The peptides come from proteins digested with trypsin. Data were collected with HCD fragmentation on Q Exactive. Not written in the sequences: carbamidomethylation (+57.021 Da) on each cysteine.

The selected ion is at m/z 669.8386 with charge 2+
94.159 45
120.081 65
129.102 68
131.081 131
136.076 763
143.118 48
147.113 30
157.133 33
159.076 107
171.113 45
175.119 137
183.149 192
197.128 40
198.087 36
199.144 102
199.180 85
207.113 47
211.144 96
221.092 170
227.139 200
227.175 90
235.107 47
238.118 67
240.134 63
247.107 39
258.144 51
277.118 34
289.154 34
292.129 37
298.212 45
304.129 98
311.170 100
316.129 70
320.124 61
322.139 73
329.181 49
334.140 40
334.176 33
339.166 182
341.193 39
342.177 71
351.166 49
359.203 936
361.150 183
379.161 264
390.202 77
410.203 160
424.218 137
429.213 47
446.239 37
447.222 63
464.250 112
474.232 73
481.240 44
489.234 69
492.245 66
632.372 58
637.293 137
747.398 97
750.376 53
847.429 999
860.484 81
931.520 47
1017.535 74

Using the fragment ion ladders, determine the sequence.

The neutral mass calculated from the precursor m/z 669.8386 and charge 2+ is 1337.663 Da.

y ladder as read from the C-terminus, with water plus a proton (19.018) as the base:
y1 175.119: +156.101 = R
y3 359.203: +184.084 = a mass that would fit P + S
y4 474.232: +115.029 = D
y5 637.293: +163.061 = Y
y6 750.376: +113.083 = L/I
y7 847.429: +97.053 = P
y9 1017.535: +170.106 = a mass that would fit A + V, or G + L/I
Last y ion to MH+: 321.13 = an unresolved gap

b series, read from the N-terminus, starting from a proton (1.007):
b2 159.076: +158.069 = a mass that would fit A + S, or G + T
b3 322.139: +163.063 = Y
b4 379.161: +57.022 = G
b5 492.245: +113.084 = L/I

Result: [gap 158.069]YGLPLYD[gap 184.084]R, incomplete where a mass is shown. Mass does not tell L from I, so L stands for either.

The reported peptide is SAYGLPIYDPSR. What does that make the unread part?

SA weighs 158.069, for the gap of 158.069.
PS weighs 184.085, for the gap of 184.084.
Whole peptide: calculated 1337.662 Da, measured 1337.663.

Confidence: 99%
What each peak is: 847.43 y7, 359.20 y3, 136.08 Y immonium, 379.16 b4, 183.15 internal LP-CO, 361.15 b4-H2O, 221.09 internal YG, 637.29 y5, 424.22 y7²⁺, 175.12 y1, 131.08 a2, 464.25 a5, 159.08 b2, 304.13 b3-H2O, 211.14 internal LP, 1017.54 y9, 322.14 b3, 474.23 y4, 342.18 y3-NH3, 489.23 internal PIYD, 492.25 b5, 750.38 y6, 351.17 a4, 143.12 internal GL-CO, 207.11 internal AY-CO, 235.11 internal AY, 171.11 internal GL, 341.19 y3-H2O, 292.13 internal AYG, 334.18 internal YGL